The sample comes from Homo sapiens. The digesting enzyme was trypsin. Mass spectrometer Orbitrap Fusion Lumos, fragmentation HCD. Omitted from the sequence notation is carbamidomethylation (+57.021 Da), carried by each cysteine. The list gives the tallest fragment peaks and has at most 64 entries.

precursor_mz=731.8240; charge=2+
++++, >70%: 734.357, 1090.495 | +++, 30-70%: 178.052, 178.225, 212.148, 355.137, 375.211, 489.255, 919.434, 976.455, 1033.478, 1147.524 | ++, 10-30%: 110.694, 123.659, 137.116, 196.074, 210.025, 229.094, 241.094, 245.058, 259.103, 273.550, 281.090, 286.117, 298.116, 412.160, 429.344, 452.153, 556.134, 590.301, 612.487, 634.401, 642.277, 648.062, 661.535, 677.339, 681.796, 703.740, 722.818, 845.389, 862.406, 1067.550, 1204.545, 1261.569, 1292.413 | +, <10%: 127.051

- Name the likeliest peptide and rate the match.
  GSGGGGGGGGQGSTNYGK[Label:13C(6)15N(2)] (prob. 99%)

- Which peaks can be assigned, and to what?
  y2+ = 212.148; y3+ = 375.211; y4+ = 489.255; y5+ = 590.301; y6+ = 677.339; y7+ = 734.357; y8+ = 862.406; y9+ = 919.434; y10+ = 976.455; y11+ = 1033.478; y12+ = 1090.495; y13+ = 1147.524; y14+ = 1204.545; y15+ = 1261.569; b4+ = 259.103; y1-H2O+ = 137.116; y8-NH3+ = 845.389; b2-H2O+ = 127.051; b4-H2O+ = 241.094; b5-H2O+ = 298.116; b6-H2O+ = 355.137; b7-H2O+ = 412.160; parent-H2O++ = 722.818; int. GGGG = 229.094

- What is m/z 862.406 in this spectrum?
  Identity of m/z 862.406: y8+ - the last 8 residues (QGSTNYGK), charge 1+.